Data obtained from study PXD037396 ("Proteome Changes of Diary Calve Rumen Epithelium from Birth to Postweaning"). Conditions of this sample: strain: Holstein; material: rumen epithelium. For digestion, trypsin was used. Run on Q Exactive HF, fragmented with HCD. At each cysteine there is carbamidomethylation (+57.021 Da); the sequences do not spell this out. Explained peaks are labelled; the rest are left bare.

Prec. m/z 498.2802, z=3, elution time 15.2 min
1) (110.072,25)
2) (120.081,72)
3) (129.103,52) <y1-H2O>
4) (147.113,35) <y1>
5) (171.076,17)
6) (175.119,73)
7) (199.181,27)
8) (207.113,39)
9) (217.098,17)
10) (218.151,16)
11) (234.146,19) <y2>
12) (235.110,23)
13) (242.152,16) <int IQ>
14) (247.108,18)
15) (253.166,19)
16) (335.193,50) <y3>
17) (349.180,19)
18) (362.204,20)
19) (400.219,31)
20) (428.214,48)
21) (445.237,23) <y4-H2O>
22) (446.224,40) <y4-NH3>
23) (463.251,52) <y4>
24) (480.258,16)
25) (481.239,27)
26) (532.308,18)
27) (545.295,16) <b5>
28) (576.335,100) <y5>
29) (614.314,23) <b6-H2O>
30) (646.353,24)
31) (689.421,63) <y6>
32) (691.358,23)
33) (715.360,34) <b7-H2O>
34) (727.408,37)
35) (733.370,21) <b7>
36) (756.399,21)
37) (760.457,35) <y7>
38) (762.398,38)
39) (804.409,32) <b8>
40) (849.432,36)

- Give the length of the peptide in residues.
  14 residues in total.

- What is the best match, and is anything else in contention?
  1. KEVTSSTALIQTSK (confidence 99%)

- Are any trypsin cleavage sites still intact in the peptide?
  Cleavage did not occur after K1; the total is 1.

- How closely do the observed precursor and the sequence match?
  The m/z should be 498.2788 in theory, so the error is +2.9 ppm.

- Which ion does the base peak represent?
  mz=576.335; ion=y5; description=the last 5 residues (IQTSK), charge 1+